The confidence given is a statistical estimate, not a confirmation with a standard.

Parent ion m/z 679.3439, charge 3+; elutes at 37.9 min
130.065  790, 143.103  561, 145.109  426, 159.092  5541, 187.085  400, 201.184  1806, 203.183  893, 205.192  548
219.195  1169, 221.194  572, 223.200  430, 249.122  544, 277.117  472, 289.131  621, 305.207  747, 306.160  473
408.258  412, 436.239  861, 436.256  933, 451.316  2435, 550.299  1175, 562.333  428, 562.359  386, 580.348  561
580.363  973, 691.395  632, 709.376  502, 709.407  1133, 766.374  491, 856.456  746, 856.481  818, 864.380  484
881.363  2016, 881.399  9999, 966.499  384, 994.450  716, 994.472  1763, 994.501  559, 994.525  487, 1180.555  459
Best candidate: [iTRAQ8plex]-MNESDIWFEEK[iTRAQ8plex]
Posterior probability: 0.99
Modifications: an iTRAQ 8-plex tag on the N-terminus and an iTRAQ 8-plex tag on K11
Chemical formula: C77[13C]14H138N20[15N]2O28S
Error: -4.1 ppm
Explained intensity: 61%
Cleavages seen: 9 of 10
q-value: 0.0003
Protein: Sorting nexin-1 (SNX1, A0ABI8A4Z1)
Protein positions: 301-311
Organism: Felis catus
Peak assignments: [(159.092, "W immonium"), (408.258, "a(1)"), (436.256, "b(1)"), (451.316, "y(1)"), (550.299, "b(2)"), (562.359, "y(2)-H2O"), (580.363, "y(2)"), (691.395, "y(3)-H2O"), (709.407, "y(3)"), (766.374, "b(4)"), (856.481, "y(4)"), (864.380, "b(5)-NH3"), (881.399, "b(5)"), (994.472, "b(6)"), (1180.555, "b(7)")]

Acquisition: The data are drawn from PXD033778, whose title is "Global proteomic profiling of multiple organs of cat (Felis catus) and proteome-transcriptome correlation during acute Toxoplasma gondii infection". Origin (species): Felis catus. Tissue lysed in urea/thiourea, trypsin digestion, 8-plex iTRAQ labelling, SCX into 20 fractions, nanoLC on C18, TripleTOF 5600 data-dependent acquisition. Recorded for this sample: time: 7 days post-infection. Proteolysis was carried out with trypsin. Spectrometer: TripleTOF 5600.